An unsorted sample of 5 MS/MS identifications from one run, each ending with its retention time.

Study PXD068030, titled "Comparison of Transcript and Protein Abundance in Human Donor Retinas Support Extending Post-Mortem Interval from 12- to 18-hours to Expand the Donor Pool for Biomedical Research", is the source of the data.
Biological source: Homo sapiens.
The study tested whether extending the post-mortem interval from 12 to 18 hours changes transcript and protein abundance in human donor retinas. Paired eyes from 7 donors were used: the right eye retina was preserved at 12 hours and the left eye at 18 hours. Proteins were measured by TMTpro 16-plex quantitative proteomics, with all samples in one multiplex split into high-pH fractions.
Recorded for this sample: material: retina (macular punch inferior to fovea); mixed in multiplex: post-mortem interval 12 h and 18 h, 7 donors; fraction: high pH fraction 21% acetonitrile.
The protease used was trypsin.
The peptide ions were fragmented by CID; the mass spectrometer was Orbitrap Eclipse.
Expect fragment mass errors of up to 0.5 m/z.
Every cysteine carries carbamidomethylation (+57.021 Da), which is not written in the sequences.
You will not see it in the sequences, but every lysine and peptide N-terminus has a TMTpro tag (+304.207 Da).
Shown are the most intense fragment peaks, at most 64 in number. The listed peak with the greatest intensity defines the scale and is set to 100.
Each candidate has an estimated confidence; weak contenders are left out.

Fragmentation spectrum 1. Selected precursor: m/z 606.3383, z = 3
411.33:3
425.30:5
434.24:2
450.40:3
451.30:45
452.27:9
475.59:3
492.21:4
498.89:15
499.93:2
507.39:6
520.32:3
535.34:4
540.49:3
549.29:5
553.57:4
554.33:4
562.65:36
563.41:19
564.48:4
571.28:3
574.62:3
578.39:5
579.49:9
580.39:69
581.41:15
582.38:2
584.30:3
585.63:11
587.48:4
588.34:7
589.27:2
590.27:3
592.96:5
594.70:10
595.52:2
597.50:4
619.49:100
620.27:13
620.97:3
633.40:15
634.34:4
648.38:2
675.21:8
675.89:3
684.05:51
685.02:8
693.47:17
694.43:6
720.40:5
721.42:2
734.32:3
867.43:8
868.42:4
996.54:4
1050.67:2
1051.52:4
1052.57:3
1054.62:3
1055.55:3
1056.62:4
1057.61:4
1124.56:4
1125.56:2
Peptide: SQISM(ox)EQLEK
P(correct): 0.99
Runners-up: none in contention
Ions assigned:
619.49,b8^2
580.39,y2
684.05,b9^2
451.30,y1
562.65,b7^2
693.47,y3
498.89,b6^2
581.41,y2 M+1
633.40,b3
452.27,y1 M+1
867.43,b5
694.43,y3 M+1
592.96,y7^2
720.40,b4
549.29,y6^2
1124.56,b7
996.54,b6
634.34,b3 M+1
868.42,b5 M+1
520.32,b2
1125.56,b7 M+1
721.42,b4 M+1
Eluted at 42.9 min

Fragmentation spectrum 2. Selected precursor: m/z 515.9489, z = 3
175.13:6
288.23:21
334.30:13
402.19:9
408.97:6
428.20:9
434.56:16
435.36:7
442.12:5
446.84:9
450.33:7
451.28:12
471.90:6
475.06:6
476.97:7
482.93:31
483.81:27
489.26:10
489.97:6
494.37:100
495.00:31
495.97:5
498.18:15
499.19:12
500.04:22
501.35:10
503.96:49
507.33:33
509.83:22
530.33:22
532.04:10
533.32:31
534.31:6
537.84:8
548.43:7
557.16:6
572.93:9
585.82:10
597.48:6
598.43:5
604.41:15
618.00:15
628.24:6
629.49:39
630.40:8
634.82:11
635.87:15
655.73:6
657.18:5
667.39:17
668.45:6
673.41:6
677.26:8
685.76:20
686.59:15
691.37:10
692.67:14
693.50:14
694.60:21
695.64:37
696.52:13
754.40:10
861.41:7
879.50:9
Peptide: LDASTSHQNLR
P(correct): 0.99
Runners-up: none in contention
Ions assigned:
507.33,y9^2
533.32,b2
530.33,y4
288.23,y2
667.39,y5
604.41,b3
334.30,y5^2
691.37,b4
754.40,y6
879.50,b6
402.19,y3
572.93,b8^2
428.20,y7^2
534.31,b2 M+1
668.45,y5 M+1
673.41,b4-18
175.13,y1
471.90,y8^2
Eluted at 26.9 min

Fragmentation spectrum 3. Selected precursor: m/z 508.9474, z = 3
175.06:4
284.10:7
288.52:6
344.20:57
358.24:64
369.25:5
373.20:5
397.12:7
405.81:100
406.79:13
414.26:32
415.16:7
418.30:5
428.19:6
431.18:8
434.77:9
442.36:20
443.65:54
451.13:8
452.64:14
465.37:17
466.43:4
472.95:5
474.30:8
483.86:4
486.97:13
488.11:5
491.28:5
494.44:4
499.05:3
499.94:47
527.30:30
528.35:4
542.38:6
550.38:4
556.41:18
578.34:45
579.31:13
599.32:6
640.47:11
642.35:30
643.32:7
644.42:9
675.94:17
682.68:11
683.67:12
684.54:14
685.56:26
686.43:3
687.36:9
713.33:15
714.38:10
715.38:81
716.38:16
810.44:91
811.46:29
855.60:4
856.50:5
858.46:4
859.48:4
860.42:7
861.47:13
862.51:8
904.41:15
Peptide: CIHPADIPAAR
P(correct): 0.99
Runners-up: none in contention
Ions assigned:
405.81,y8^2
810.44,y8
715.38,b3
358.24,b3^2
499.94,b6^2
578.34,b2
414.26,y4
527.30,y5
642.35,y6
811.46,y8 M+1
442.36,b5^2
556.41,b7^2
465.37,b1 or y9-18^2
675.94,b10^2
716.38,b3 M+1
713.33,y7
579.31,b2 M+1
640.47,b9^2
687.36,a3
474.30,y9^2
415.16,y4 M+1
643.32,y6 M+1
528.35,y5 M+1
550.38,a2
175.06,y1
Eluted at 33.6 min

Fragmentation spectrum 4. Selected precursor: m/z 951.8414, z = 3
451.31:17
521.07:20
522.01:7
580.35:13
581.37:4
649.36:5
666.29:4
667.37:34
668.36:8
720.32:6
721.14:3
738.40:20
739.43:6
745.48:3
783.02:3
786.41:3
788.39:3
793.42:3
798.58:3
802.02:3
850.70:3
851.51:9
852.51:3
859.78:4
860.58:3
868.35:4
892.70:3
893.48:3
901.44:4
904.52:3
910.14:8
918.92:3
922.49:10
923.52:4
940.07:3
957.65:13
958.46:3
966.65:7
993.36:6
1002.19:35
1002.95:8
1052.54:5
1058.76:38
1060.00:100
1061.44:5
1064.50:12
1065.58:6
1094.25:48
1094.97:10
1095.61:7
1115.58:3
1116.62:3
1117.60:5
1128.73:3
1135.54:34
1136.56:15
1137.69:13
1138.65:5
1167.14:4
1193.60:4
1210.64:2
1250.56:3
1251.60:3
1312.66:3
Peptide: MEEVAEAAPQELDTIALASEK
P(correct): 0.99
Runners-up: none in contention
Ions assigned:
1094.25,b18^2
1058.76,b17^2
1002.19,b16^2
667.37,y3
1135.54,b8
738.40,y4
451.31,y1
580.35,y2
957.65,b15-18^2
1064.50,b7
922.49,y6
851.51,y5
910.14,b14^2
668.36,y3 M+1
739.43,y4 M+1
1065.58,b7 M+1
1117.60,b8-18
649.36,y3-18
666.29,a3
581.37,y2 M+1
923.52,y6 M+1
793.42,b4
852.51,y5 M+1
745.48,b11^2
904.52,y6-18
Eluted at 89.5 min

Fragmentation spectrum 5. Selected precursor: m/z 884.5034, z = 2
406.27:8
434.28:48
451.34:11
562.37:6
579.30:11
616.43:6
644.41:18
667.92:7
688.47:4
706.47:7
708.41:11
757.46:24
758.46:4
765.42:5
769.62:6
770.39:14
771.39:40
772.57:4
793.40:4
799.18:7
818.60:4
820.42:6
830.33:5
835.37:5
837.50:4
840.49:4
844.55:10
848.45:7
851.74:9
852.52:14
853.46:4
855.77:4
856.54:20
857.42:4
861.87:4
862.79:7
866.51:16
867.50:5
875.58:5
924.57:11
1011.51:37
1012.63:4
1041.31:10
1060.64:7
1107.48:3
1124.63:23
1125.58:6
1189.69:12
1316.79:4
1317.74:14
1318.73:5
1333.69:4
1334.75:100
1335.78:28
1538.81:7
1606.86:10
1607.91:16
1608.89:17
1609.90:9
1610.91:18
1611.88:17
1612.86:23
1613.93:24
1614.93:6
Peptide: EPIISSEEQK
P(correct): 0.99
Runners-up: none in contention
Ions assigned:
1334.75,y9
434.28,b1
1011.51,y6
1335.78,y9 M+1
757.46,b4
1124.63,y7
644.41,b3
1317.74,b9
1189.69,b8
579.30,y2
708.41,y3
451.34,y1
924.57,y5
844.55,b5
406.27,a1
1060.64,b7
667.92,y9^2
616.43,a3
562.37,y2-17
820.42,y4-17
1125.58,y7 M+1
875.58,precursor-18^2
1318.73,b9 M+1
1012.63,y6 M+1
837.50,y4
758.46,b4 M+1
1316.79,y9-18
Eluted at 45.6 min